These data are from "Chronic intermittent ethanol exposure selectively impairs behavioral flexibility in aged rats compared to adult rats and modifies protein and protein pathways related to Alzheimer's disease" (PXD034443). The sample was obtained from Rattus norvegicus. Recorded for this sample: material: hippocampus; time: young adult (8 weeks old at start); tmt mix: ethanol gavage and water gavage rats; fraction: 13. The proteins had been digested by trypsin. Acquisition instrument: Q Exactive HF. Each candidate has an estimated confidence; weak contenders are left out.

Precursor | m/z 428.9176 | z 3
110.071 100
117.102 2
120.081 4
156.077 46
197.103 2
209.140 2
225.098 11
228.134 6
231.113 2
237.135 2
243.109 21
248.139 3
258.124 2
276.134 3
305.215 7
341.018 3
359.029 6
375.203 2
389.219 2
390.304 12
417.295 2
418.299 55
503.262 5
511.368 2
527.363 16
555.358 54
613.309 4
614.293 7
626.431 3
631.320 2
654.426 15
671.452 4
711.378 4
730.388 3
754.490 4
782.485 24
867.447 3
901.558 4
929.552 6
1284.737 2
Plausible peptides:
1. [TMTpro]-LHVQFLSH: 99%
PTMs: a TMTpro tag on the N-terminus; Formula: C54[13C]7H94N14[15N]2O14; Mass error: -0.1 ppm; Share of listed intensity explained: 94%; Bond coverage: 7 of 7; Protein's organism: Rattus norvegicus; Order not shown by the fragments: none
Interpreted peaks:
m/z 156.077: y1 +H
m/z 243.109: y2 +S
m/z 503.262: y4 +FL
m/z 631.320: y5 +Q
m/z 730.388: y6 +V
m/z 867.447: y7 +H
m/z 418.299: b1 +[TMTpro]-L
m/z 555.358: b2 +H
m/z 654.426: b3 +V
m/z 782.485: b4 +Q
m/z 929.552: b5 +F
m/z 225.098: y2-18
m/z 613.309: y5-18
m/z 614.293: y5-17
m/z 390.304: a1
m/z 527.363: a2
m/z 626.431: a3
m/z 754.490: a4
m/z 901.558: a5
m/z 1284.737: p
m/z 209.140: HV-28 internal
m/z 228.134: VQ internal
m/z 237.135: HV internal
m/z 248.139: QF-28 internal
m/z 276.134: QF internal
m/z 375.203: VQF internal
m/z 389.219: QFL internal
m/z 110.071: immonium H
m/z 120.081: immonium F
m/z 305.215: intact tag